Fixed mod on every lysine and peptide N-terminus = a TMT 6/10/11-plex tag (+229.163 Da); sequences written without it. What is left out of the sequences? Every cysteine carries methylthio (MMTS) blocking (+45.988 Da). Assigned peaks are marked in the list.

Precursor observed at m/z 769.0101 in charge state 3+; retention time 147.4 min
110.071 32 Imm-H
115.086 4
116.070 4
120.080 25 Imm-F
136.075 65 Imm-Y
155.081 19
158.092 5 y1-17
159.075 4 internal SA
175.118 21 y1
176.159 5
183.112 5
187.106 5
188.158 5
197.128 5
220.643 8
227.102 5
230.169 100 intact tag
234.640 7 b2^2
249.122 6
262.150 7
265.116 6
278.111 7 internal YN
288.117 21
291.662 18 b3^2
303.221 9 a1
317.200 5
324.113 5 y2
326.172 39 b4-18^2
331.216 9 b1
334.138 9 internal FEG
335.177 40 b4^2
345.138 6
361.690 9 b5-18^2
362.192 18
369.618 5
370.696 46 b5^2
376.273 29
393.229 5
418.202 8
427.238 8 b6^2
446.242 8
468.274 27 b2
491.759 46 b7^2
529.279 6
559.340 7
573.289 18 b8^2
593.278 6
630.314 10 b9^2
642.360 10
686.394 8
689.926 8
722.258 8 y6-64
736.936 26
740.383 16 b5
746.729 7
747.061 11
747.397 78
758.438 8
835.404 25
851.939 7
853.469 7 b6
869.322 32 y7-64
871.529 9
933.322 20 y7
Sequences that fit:
#1 THNSALEYNIFEGM[Oxidation]ECR (confidence 99%)
Molecular formula: C94[13C]4H150N25[15N]O32S3; Theoretical neutral mass: 2304.0176 Da; Error: -4.0 ppm; Cleavages seen: 12 of 16; Residues the ladder does not order: F11-E15

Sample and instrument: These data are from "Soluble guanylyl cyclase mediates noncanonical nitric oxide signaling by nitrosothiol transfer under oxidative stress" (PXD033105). The study covers Mus musculus and Rattus norvegicus. The study asks how soluble guanylyl cyclase (GC1) alpha subunit transfers nitrosothiols to other proteins (transnitrosation) under oxidative stress, including to oxidized thioredoxin 1 and RhoA. Cysteine S-nitrosation targets were identified by TMT-labelled quantitative proteomics with biotin-switch enrichment of modified peptides. The proteins were cleaved with trypsin. Data acquired on Q Exactive HF.